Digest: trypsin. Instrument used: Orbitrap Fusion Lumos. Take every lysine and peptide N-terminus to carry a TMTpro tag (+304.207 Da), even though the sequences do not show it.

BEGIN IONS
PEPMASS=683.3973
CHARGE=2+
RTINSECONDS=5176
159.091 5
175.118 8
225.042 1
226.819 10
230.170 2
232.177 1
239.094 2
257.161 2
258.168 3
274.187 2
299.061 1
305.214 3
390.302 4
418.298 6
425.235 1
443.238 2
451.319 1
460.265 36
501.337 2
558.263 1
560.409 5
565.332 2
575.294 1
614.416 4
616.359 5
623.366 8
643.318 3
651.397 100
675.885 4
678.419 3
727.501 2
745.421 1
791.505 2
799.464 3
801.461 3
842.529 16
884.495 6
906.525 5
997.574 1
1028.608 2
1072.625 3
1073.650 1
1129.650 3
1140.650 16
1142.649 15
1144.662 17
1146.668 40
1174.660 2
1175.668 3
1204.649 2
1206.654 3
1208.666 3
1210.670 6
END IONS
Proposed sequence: LM[Oxidation]IIDWVR [firm, 99%]
Share of listed intensity explained: 56%
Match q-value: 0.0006
Precursor neutral mass: 1364.780 Da
Order not shown by the fragments: none
Assigned peaks:
y1: 175.118
y2: 274.187
y3: 460.265
y4: 575.294
y6: 801.461
b1: 418.298
b2: 565.332
b3: 678.419
b4: 791.505
b5: 906.525
y2-NH3: 257.161
y3-NH3: 443.238
y4-NH3: 558.263
y7-CH4SO: 884.495
b2-CH4SO: 501.337
b3-CH4SO: 614.416
b4-CH4SO: 727.501
b5-CH4SO: 842.529
b6-CH4SO: 1028.608
a1: 390.302
precursor-CH4SO++: 651.397
W immonium: 159.091
intact tag: 305.214